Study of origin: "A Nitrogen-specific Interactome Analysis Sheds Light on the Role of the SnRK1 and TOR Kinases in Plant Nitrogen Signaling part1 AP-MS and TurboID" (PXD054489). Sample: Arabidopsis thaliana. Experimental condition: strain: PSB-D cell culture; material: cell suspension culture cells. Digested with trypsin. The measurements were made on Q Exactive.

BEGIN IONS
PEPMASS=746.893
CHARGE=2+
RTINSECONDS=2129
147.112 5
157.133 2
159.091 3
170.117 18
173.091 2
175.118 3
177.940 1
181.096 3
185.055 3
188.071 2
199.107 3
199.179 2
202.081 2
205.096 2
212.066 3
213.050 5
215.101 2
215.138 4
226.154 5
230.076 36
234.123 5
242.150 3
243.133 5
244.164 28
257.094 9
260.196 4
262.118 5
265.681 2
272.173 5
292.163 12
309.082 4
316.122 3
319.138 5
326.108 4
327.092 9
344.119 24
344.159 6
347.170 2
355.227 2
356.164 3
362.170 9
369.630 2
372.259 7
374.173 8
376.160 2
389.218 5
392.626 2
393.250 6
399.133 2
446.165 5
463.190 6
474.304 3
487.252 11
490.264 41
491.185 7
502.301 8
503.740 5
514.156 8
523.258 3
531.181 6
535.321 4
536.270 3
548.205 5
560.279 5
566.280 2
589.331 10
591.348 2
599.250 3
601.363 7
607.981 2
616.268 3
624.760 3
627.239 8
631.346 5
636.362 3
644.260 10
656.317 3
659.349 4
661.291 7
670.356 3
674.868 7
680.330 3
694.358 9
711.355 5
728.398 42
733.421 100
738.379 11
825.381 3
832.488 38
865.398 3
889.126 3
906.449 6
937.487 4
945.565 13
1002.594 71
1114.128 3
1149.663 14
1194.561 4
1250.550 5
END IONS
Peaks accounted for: 147.11 -> y(1) +K; 244.16 -> y(2) +P; 372.26 -> y(3) +K; 535.32 -> y(4) +Y; 636.36 -> y(5) +T; 733.42 -> y(6) +P; 832.49 -> y(7) +V; 945.57 -> y(8) +L; 1002.59 -> y(9) +G; 1149.66 -> y(10) +F; 230.08 -> b(2) +DN; 344.12 -> b(3) +N; 491.19 -> b(4) +F; 548.21 -> b(5) +G; 661.29 -> b(6) +L; 226.15 -> y(2)-H2O; 212.07 -> b(2)-H2O; 213.05 -> b(2)-NH3; 326.11 -> b(3)-H2O; 327.09 -> b(3)-NH3; 531.18 -> b(5)-NH3; 644.26 -> b(6)-NH3; 202.08 -> a(2); 316.12 -> a(3); 463.19 -> a(4); 738.38 -> prec-NH3²⁺; 181.10 -> PT-H2O internal; 199.11 -> PT internal; 205.10 -> FG internal; 234.12 -> NF-CO internal; 262.12 -> NF internal; 292.16 -> YK internal; 319.14 -> NFG internal; 344.16 -> PTY-H2O internal; 362.17 -> PTY internal; 376.16 -> NNF internal; 389.22 -> YKP internal; 490.26 -> PTYK internal
Assignment: DNNFGLVPTYKPK
Assignment confidence: 0.99
Modifications: none
Molecular formula: C69H105N17O20
Cleavages seen: 11 of 12
Order not fixed by the main ion series: D1-N2